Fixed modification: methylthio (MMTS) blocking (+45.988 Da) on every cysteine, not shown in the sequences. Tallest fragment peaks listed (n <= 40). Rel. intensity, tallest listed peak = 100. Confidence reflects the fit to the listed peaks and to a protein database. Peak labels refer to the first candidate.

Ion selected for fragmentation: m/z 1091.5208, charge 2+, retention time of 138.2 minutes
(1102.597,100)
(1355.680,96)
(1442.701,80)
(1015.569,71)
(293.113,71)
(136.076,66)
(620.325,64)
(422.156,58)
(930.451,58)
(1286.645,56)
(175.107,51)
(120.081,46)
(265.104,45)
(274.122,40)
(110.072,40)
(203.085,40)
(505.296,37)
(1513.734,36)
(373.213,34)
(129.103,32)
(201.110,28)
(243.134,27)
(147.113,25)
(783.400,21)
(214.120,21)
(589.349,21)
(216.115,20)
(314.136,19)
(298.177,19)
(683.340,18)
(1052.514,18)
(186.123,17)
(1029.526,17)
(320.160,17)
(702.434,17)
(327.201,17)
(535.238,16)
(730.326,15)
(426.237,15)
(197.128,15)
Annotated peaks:
* 147.113 = y1
* 589.349 = y5
* 702.434 = y6
* 1015.569 = y9
* 1102.597 = y10
* 293.113 = b2
* 422.156 = b3
* 535.238 = b4
* 129.103 = y1-H2O
* 314.136 = internal PTD
* 136.076 = immonium Y
Leading candidate: YEELEDDSVSPTDLSELLK - probable, 90%
PTMs: none
Formula: C94H148N20O39
Monoisotopic mass: 2181.0213 Da
Error: +2.7 ppm
Matched intensity: 33%
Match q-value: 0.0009
Protein: heme oxygenase (biliverdin-producing) (HMOX2, A0A8V0YZF8)
Location: 19-37
Species: Gallus gallus
Order not fixed by the main ion series: Y1-E2, E5-V9, P11-D13, S15-L18

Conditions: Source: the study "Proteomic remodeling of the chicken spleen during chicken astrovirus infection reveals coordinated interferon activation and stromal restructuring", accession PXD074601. Source species: Gallus gallus. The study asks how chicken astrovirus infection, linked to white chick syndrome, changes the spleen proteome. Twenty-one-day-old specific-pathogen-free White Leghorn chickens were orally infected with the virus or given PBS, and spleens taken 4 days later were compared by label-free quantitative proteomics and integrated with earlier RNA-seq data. The proteins had been digested by trypsin. The instrument was Q Exactive.